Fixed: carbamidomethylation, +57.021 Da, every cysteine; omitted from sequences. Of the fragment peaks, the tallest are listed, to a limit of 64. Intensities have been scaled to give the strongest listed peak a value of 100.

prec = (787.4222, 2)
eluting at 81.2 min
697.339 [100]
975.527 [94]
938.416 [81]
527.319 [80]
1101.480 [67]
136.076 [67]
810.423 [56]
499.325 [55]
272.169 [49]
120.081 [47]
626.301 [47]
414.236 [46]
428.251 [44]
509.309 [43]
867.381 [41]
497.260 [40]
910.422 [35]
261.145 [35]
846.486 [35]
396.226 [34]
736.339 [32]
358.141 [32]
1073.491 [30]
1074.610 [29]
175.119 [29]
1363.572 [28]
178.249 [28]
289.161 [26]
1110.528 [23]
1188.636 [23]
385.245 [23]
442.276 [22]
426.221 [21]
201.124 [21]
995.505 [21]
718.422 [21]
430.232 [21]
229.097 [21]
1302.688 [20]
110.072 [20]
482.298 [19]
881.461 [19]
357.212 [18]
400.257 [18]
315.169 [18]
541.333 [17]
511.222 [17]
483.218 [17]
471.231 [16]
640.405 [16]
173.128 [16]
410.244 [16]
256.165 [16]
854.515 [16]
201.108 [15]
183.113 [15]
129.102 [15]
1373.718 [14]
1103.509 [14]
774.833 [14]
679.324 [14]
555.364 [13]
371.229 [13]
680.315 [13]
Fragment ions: [(175.119, "y1 +R"), (272.169, "y2 +P"), (442.276, "y4 +GI"), (555.364, "y5 +L"), (718.422, "y6 +Y"), (846.486, "y7 +Q"), (975.527, "y8 +E"), (1074.610, "y9 +V"), (1188.636, "y10 +N"), (1373.718, "y12 +AN"), (201.124, "b2 +VT"), (1302.688, "b12"), (183.113, "b2-H2O"), (483.218, "b5-NH3"), (173.128, "a2"), (136.076, "imm(Y)")]
Call: VTANNVEQYLGIPR (almost certain, 99%)
Calculated monoisotopic mass: 1572.8260 Da | Matched intensity: 25% | Bond coverage: 10 of 13 | Observed mass: 1572.830 Da | Stretches of unproven order: V1-T2, A3-N4, G11-I12

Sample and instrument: This one is from Moorella thermoacetica ATCC 39073. For digestion, trypsin was used. Instrument: Orbitrap Fusion Lumos; fragmentation: HCD.